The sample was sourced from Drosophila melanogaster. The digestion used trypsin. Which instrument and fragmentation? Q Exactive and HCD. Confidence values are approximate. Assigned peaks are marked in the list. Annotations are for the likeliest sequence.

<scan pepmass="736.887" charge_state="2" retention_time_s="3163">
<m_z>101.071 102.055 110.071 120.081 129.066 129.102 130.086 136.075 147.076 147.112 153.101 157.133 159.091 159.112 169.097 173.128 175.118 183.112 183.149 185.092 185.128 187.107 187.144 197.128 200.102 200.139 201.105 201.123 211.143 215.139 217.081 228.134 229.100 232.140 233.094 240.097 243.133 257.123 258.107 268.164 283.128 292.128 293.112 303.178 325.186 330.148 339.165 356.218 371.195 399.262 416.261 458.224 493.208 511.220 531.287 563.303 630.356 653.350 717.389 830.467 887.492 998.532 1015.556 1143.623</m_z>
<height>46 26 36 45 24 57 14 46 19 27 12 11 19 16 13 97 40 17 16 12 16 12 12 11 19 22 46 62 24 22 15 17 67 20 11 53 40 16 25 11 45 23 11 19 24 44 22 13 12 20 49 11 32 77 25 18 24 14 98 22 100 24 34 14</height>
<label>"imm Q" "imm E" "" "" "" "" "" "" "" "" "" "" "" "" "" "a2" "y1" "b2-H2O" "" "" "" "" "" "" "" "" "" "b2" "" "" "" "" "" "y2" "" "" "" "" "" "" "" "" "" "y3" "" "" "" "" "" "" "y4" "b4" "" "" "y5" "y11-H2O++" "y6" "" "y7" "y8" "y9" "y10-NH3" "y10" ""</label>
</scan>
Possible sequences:
1) SLEQQGISVDLAGR, almost certain, 99%
Molecular formula: C61H105N19O23; Monoisotopic mass: 1471.7631 Da; Matched intensity: 39%; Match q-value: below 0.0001; Taxon: Drosophila melanogaster; Measured neutral mass: 1471.759 Da